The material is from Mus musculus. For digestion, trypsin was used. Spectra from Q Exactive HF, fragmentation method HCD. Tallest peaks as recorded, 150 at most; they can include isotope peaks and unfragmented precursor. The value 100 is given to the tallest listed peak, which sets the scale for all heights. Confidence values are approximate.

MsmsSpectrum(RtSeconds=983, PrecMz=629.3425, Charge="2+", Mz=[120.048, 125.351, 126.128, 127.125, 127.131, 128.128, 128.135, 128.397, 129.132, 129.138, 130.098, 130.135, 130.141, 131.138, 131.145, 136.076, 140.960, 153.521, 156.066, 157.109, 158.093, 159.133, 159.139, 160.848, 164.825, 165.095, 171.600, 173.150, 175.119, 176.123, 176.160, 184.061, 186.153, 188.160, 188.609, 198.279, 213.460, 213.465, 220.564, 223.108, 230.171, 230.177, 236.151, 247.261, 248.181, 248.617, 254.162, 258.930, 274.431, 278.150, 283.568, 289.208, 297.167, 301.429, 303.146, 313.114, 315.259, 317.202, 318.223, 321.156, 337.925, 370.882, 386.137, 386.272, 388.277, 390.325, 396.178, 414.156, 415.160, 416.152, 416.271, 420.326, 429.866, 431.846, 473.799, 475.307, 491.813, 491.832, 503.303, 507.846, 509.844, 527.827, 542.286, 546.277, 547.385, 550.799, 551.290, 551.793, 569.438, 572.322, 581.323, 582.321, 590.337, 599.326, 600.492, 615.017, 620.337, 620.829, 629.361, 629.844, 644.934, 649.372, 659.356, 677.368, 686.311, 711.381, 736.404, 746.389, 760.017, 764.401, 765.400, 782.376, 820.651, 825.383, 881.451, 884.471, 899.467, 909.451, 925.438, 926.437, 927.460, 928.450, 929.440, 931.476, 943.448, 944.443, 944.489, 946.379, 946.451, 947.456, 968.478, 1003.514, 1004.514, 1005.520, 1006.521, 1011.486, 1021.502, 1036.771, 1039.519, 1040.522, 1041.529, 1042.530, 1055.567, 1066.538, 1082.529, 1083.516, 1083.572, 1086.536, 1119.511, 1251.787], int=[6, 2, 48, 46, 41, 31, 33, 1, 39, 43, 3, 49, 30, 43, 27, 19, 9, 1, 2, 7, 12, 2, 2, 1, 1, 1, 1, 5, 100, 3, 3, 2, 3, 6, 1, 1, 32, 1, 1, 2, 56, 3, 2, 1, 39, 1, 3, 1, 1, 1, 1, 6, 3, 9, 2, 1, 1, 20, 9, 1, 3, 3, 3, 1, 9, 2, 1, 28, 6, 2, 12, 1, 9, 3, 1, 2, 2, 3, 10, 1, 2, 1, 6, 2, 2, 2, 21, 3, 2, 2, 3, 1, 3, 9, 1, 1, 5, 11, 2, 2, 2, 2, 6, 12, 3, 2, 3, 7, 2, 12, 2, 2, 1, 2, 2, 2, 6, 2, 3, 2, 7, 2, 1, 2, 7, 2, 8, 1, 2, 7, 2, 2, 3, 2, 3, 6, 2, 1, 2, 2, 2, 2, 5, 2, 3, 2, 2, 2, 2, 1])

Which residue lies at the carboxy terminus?
Arginine, symbol R.

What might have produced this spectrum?
(tmt)-SVSSSSYRR - high

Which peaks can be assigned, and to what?
175.119,y1
317.202,b1
416.271,b2
503.303,b3
590.337,b4
677.368,b5
764.401,b6
927.460,b7
1083.572,b8
542.286,b8^2
157.109,y1-H2O
158.093,y1-NH3
825.383,y7-NH3
572.322,b4-H2O
659.356,b5-H2O
746.389,b6-H2O
909.451,b7-H2O
1066.538,b8-NH3
289.208,a1
388.277,a2
475.307,a3
649.372,a5
736.404,a6
899.467,a7
1055.567,a8
620.337,parent-H2O^2
620.829,parent-NH3^2
136.076,Imm-Y
230.171,whole tag
126.128,tag reporter
127.125,tag reporter
127.131,tag reporter
128.128,tag reporter
128.135,tag reporter
129.132,tag reporter
129.138,tag reporter
130.135,tag reporter
130.141,tag reporter
131.138,tag reporter
131.145,tag reporter
176.123,y1 isotope
765.400,b6 isotope

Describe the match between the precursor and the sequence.
Error in ppm: +2.3 (calculated m/z 629.3411).

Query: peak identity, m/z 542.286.
For m/z 542.286, the assignment is b8^2: the first 8 residues (SVSSSSYR), charge 2+.